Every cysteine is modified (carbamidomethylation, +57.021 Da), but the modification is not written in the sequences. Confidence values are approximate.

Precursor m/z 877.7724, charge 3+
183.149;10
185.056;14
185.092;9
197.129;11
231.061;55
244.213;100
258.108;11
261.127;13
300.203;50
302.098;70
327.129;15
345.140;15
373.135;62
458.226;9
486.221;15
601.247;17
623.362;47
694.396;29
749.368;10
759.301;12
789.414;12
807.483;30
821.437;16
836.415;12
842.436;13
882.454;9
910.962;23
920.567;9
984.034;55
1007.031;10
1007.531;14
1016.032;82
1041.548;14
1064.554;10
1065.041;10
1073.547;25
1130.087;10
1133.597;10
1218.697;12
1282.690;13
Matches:
1. N[+0.9840]DAALDPLGWTGHSGM[+15.9949]AILAPHLTR (confidence 0.98)
PTMs: deamidation on N1 and oxidation on M16 | Chemical formula: C115H179N33O36S | Theoretical neutral mass: 2630.2911 Da | Mass error: +1.6 ppm | Explained intensity: 68% | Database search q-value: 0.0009 | Precursor neutral mass: 2630.295 Da | Residues whose order the peaks leave open: N1-D2, P7-L8, T11-H13, S14-A17, P21-R25
Annotation: 623.362: y5, 694.396: y6 +A, 807.483: y7 +L, 920.567: y8 +I, 1282.690: y12, 789.414: y15 2+ +TGH, 882.454: y16 2+ +W, 910.962: y17 2+ +G, 1016.032: y19 2+ +PL, 1073.547: y20 2+ +D, 1130.087: y21 2+ +L, 231.061: b2 +N[+0.9840]D, 302.098: b3 +A, 373.135: b4 +A, 486.221: b5 +L, 601.247: b6 +D, 1218.697: y12-CH4SO, 984.034: y19-CH4SO 2+, 1007.031: y19-H2O 2+, 1041.548: y20-CH4SO 2+, 1065.041: y20-NH3 2+, 345.140: a4, 458.226: a5, 258.108: DAA internal, 1007.531: y19-H2O 2+ isotope

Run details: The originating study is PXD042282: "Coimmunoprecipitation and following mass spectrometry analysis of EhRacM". Organism(s): Entamoeba histolytica HM-1:IMSS. Conditions of this sample: strain: HM-1:IMSS; material: trophozoites; genotype: empty vector (pEhEx-HA mock); treatment: DSP crosslinking; medium: BIS medium; extract: anti-HA co-immunoprecipitation eluate. For digestion, trypsin was used. Acquired on Orbitrap Fusion Lumos.